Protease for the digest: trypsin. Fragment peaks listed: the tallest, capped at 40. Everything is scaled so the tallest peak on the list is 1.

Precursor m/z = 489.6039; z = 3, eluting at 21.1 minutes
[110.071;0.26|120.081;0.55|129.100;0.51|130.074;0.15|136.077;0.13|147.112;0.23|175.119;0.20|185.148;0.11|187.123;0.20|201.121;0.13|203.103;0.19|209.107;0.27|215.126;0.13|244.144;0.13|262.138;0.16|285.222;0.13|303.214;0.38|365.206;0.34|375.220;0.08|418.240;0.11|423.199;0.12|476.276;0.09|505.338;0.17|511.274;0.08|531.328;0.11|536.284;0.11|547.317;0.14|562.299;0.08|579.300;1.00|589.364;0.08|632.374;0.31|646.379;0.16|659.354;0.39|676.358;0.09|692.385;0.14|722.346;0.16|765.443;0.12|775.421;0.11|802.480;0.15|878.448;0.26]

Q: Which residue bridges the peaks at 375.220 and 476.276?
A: Gap 101.056: threonine (T), residue mass 101.048.

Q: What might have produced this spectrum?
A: RAHVDLEGLTLDK
Est. probability: 99%

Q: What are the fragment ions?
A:
| m/z | ion |
|---|---|
| 110.071 | imm(H) |
| 147.112 | y1 |
| 262.138 | y2 |
| 365.206 | b3 |
| 375.220 | y3 |
| 423.199 | internal AHVD |
| 476.276 | y4 |
| 579.300 | b5 |
| 589.364 | y5 |
| 646.379 | y6 |
| 692.385 | b6 |
| 775.421 | y7 |
| 878.448 | b8 |

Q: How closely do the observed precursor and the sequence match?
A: Theory gives m/z 489.6036; the error is then +0.7 ppm.